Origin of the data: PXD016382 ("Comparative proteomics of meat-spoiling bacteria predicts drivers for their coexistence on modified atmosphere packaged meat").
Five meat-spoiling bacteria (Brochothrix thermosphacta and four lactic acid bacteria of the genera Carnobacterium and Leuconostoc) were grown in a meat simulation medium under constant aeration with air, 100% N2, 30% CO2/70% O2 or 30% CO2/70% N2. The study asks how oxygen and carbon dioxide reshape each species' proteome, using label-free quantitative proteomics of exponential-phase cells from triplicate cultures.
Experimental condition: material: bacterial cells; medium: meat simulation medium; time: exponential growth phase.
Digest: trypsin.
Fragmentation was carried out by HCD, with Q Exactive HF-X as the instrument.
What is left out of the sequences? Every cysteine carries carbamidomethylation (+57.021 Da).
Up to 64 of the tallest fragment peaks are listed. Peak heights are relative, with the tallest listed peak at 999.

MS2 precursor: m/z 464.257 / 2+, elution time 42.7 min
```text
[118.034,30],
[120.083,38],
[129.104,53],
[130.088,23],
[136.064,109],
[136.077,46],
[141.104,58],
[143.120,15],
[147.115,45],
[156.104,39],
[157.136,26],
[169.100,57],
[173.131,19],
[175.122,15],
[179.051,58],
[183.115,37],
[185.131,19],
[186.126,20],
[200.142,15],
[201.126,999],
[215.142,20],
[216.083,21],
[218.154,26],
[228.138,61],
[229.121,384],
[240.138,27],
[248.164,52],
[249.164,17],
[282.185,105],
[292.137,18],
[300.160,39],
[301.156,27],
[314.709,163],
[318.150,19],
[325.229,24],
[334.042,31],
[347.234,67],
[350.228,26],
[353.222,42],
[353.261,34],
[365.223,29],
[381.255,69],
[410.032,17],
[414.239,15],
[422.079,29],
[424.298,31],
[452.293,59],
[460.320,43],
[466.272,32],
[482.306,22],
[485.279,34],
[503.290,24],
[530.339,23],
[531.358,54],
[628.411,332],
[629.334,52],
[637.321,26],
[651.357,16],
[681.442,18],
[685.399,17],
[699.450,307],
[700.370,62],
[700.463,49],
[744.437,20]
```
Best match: GGLAYTFAK (99%)
Molecular formula: C44H66N10O12 | Monoisotopic mass: 926.4862 Da | Cleavages seen: 6 of 8 | Source protein: Phosphoglycerate kinase (pgk, A0A1D2KJJ8) | Peptide ends: one end was not made by the enzyme
Ions assigned:
* 120.083 = immonium F
* 129.104 = y1-18
* 130.088 = y1-17
* 136.077 = immonium Y
* 147.115 = y1
* 200.142 = a3
* 201.126 = y2-17
* 218.154 = y2
* 228.138 = b3
* 365.223 = y3
* 466.272 = y4
* 629.334 = y5
* 700.370 = y6